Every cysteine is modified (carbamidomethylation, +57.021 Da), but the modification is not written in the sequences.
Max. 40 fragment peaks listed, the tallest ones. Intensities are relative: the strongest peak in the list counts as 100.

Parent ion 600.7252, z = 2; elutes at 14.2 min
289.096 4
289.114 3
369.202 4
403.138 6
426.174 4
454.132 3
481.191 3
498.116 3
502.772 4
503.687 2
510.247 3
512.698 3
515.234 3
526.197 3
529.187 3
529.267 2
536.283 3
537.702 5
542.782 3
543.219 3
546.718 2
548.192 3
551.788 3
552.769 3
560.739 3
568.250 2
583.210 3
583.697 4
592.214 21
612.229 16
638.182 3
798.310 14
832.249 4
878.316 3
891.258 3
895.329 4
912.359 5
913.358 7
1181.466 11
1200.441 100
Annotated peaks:
p: 1200.44
p-NH3(2+): 592.21
y4: 612.23
y5: 798.31
b3: 403.14
y6: 912.36
b5: 832.25
y3: 369.20
y6-NH3: 895.33
b2: 289.10
Putative IDs:
* CQNWY[Phospho]HGR (99%)
Elemental formula: C48H66N17O16PS
Intensity explained: 63%
Bond coverage: 4 of 7
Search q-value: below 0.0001
Protein's organism: Homo sapiens
Measured neutral mass: 1199.436 Da
Residues whose order the peaks leave open: C1-Q2, H6-R8

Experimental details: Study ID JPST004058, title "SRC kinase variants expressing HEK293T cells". The analysed material came from Homo sapiens. Sample details: strain: HEK293T; material: cell lysate; extract: TiO2 phosphopeptide enrichment. Cleaved with trypsin.